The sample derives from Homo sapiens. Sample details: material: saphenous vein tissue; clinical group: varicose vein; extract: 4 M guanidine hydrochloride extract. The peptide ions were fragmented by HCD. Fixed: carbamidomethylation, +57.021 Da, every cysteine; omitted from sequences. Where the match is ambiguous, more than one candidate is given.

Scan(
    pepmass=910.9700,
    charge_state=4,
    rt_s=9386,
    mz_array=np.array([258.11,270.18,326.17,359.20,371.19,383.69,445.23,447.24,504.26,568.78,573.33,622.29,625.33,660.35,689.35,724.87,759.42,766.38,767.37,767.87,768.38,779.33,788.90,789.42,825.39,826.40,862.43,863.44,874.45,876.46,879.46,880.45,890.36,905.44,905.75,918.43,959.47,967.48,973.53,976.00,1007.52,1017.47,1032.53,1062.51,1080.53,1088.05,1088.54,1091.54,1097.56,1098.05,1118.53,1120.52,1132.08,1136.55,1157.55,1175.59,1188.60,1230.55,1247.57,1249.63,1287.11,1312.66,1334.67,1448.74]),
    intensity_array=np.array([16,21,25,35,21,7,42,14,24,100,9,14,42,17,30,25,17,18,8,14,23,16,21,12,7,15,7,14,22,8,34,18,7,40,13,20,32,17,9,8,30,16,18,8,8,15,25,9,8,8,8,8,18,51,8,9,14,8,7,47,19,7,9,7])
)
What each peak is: {"y4": 445.23, "y5": 573.33, "y6": 660.35, "y7": 759.42, "y8": 874.45, "y9": 973.53, "y10": 1088.54, "y17++": 976.00, "y18++": 1032.53, "y20++": 1132.08, "b6": 766.38, "b6++": 383.69, "b7": 879.46, "b8": 1007.52, "b8++": 504.26, "b9": 1136.55, "b9++": 568.78, "b10": 1249.63, "b10++": 625.33, "b11++": 689.35, "b12": 1448.74, "b12++": 724.87, "b13++": 788.90, "y12-NH3": 1312.66, "y17-NH3++": 967.48, "y19-NH3++": 1088.05, "b7-NH3": 862.43, "b9-H2O": 1118.53, "b18-H2O++": 1097.56, "b18-NH3++": 1098.05, "int(QE)": 258.11, "int(PDL)": 326.17, "int(EIQ)": 371.19, "b7-NH3 isotope": 863.44}
Match: KLHEEEIQELQAQIQEQHVQIDVDVSKPDLT at M+1, probability 90%
Formula: C157H255N43O56 | Calculated monoisotopic mass: 3638.8428 Da | Bond coverage: 16 of 30 | Protein: Vimentin (VIM, P08670) | Protein's organism: Homo sapiens | Measured neutral mass: 3639.851 Da (M+1 peak) | Stretches of unproven order: K1-E6, Q15-I21, P28-T31